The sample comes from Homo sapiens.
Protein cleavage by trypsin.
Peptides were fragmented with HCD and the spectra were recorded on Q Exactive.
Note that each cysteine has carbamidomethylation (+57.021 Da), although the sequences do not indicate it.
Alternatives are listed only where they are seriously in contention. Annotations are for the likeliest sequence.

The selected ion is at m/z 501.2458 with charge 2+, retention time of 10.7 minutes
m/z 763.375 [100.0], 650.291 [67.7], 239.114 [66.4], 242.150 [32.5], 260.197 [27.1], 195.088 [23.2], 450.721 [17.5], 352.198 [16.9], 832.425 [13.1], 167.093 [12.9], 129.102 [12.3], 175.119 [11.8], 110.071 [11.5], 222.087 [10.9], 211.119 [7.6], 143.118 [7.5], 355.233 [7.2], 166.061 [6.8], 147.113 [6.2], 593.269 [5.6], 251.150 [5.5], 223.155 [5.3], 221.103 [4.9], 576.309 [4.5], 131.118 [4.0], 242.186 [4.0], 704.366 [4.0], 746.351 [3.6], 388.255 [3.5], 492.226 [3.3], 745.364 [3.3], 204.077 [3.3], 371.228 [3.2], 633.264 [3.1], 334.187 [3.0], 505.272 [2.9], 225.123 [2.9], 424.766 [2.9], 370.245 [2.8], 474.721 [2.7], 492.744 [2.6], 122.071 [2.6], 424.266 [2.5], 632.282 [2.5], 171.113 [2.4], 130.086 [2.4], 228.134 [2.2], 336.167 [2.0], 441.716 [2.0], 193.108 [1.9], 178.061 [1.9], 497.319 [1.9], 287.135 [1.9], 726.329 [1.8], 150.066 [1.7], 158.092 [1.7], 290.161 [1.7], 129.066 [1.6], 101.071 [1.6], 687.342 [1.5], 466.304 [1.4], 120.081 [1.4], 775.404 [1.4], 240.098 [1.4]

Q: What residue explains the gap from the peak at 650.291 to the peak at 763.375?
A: Measured gap 113.084 versus residue mass 113.084: a match to leucine or isoleucine (L/I).

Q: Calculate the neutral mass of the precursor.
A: By the relation M = (m/z − 1.00728) × 2, M is 1000.477 Da.

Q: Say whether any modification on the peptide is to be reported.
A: No, none to report.

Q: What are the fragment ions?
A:
y1+ 175.119
y4+ 492.226
y5+ 593.269
y6+ 650.291
y7+ 763.375
y8++ 450.721
b2+ 239.114
b3+ 352.198
y1-NH3+ 158.092
y2-NH3+ 287.135
y6-H2O+ 632.282
y6-NH3+ 633.264
y7-H2O+ 745.364
y7-NH3+ 746.351
y8-H2O++ 441.716
b2-H2O+ 221.103
b3-H2O+ 334.187
a2+ 211.119
LG-CO internal 143.118
LG internal 171.113
HL-CO internal 223.155
HL internal 251.150
imm. H 110.071

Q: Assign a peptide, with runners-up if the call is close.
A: THLGTGMER
Confidence: almost certain, 99%

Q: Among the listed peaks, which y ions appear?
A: y1, y4, y5, y6, y7 and y8.

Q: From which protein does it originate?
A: Focal adhesion kinase 1 (PTK2, Q05397), residues 20 to 28.

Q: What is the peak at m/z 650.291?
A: m/z 650.291 is assigned as y6+, that is, the last 6 residues (GTGMER), charge 1+.